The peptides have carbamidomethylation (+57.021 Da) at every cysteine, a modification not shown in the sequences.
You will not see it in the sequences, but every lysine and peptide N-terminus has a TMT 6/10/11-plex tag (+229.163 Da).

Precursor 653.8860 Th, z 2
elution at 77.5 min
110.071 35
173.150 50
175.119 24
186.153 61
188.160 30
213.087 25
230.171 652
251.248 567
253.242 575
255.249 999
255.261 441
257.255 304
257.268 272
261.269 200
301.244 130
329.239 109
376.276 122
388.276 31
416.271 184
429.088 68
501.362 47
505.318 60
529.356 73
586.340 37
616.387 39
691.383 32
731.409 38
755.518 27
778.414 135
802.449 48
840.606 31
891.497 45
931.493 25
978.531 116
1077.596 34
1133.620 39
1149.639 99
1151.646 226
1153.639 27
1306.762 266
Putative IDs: {"VSISGEEK": "99%"}
Matched intensity: 33%
Cleavages seen: 6 of 7
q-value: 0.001
Observed mass: 1305.757 Da
Order not fixed by the main ion series: G5-E6
Peak annotations: 230.171 is cleaved tag | 301.244 is a1 | 329.239 is b1 | 376.276 is y1 | 388.276 is a2 | 416.271 is b2 | 501.362 is a3 | 505.318 is y2 | 529.356 is b3 | 616.387 is b4 | 691.383 is y4 | 778.414 is y5 | 802.449 is b6 | 891.497 is y6 | 931.493 is b7 | 978.531 is y7 | 1306.762 is precursor

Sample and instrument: The sample was taken from Cyprinodon variegatus. The sample: run type: fraction series; material: liver; sex: male; TMT mix: 5 ethinyl estradiol 100 ng/L pools and 5 solvent control (DMSO) pools; time: 7 days exposure. The proteins were cleaved with trypsin. Measured on LTQ Orbitrap Elite.